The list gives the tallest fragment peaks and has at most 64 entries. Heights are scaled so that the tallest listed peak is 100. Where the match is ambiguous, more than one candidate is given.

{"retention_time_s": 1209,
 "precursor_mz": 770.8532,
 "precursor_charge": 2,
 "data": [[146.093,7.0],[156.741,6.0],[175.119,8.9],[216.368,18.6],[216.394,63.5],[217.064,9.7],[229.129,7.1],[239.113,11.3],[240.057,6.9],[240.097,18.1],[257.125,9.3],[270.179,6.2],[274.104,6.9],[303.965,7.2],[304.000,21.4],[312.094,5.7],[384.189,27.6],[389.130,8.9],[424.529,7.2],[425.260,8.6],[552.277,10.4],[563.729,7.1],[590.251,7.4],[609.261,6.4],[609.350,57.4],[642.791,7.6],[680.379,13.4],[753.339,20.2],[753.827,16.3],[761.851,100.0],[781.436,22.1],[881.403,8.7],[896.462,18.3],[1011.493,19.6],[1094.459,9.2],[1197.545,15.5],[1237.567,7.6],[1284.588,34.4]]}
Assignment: QQSGEDDTAPSHLR
Probability correct: 99%
Other possibilities: none
Formula: C61H97N21O26 | Monoisotopic mass: 1539.6914 Da | Precursor mass error: +0.3 ppm | Bond coverage: 9 of 13 | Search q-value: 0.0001 | Species: Danio rerio | Neutral mass: 1539.692 Da | Order not fixed by the main ion series: G4-E5, P10-S11, H12-L13
Marked peaks: y1 = 175.119; a2 = 229.129; b2-H2O = 239.113; b2-NH3 = 240.097; b2 = 257.125; int. SGE = 274.104; int. SGED = 389.130; y3 = 425.260; y5 = 609.350; y12 2+ = 642.791; y6 = 680.379; precursor-H2O 2+ = 761.851; y7 = 781.436; y8 = 896.462; y9 = 1011.493; y11 = 1197.545; y12 = 1284.588

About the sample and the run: organism=Danio rerio. Sample details: material: photoreceptor outer segments (retina); genotype: bbs1 knockout; time: adult, 5 months; extract: sucrose gradient enriched outer segments. The proteins were cleaved with trypsin. Instrument: Q Exactive HF (fragmentation by HCD).